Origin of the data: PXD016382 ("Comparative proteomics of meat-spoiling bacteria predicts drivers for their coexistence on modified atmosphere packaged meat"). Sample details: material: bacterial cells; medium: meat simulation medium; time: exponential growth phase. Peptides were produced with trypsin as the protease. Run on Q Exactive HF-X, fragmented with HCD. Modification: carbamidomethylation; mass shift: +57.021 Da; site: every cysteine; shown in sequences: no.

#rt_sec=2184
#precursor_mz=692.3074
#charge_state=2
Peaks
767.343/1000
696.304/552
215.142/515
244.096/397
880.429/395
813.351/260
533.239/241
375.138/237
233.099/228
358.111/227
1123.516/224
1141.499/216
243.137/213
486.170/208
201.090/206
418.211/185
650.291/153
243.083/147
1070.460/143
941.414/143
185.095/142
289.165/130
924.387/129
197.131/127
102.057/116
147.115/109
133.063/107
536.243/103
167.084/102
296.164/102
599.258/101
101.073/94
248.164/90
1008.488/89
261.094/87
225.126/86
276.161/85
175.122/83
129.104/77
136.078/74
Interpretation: EMDQLAYDENR - confident
PTMs: none
Formula: C56H86N16O23S
Monoisotopic mass: 1382.5772 Da
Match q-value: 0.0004
From protein: DNA repair protein RecN (recN, A0AAW8RAX9)
Residues: 289-299
Taxon: Carnobacterium divergens
Precursor neutral mass: 1382.600 Da
Order not fixed by the main ion series: E1-M2
Explained peaks:
mz,ion
101.073,imm. Q
102.057,a1
136.078,imm. Y
175.122,y1
233.099,a2
243.083,b2-H2O
244.096,DQ internal
261.094,b2
289.165,y2
358.111,b3-H2O
375.138,MDQ internal
418.211,y3
486.170,b4-H2O
533.239,y4
599.258,b5-H2O
696.304,y5
767.343,y6
880.429,y7
1008.488,y8
1123.516,y9